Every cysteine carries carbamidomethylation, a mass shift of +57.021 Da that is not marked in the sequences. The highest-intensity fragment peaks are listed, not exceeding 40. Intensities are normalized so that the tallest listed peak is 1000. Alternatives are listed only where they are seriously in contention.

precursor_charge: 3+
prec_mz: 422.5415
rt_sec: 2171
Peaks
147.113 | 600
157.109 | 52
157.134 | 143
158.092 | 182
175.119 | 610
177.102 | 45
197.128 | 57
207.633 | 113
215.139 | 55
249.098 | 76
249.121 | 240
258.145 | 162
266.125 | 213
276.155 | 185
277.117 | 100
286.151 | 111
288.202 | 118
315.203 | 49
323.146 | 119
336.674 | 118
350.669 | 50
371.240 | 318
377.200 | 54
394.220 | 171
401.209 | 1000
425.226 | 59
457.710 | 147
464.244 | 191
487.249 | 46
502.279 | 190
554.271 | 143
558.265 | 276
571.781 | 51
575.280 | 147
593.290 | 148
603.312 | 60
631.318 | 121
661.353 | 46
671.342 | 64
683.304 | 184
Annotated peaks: y1 +R = 175.119 | y2 +I = 288.202 | b2++ +RR = 157.109 | b4++ +EE = 286.151 | b5++ +E = 350.669 | y1-NH3 = 158.092 | y4-CH4SO = 502.279 | b3-NH3 = 425.226 | b4-NH3 = 554.271 | b5-NH3 = 683.304 | p-CH4SO+++ = 401.209
Sequence: RREEEM(ox)MIR (65%); alternatively RREEEMM(ox)IR (30%)
The fragments leave the site open.
Source protein: Splicing factor, proline- and glutamine-rich (SFPQ, P23246); Residues: 573-581; Organism: Homo sapiens; Precursor neutral mass: 1264.603 Da

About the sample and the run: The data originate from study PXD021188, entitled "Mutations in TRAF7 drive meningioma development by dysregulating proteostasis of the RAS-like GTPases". The origin of the sample is Homo sapiens. Sample conditions: material: primary meningeal cells; extract: tryptic digest, total proteome. Digest: trypsin. The mass spectrometer used for acquisition was Q Exactive HF.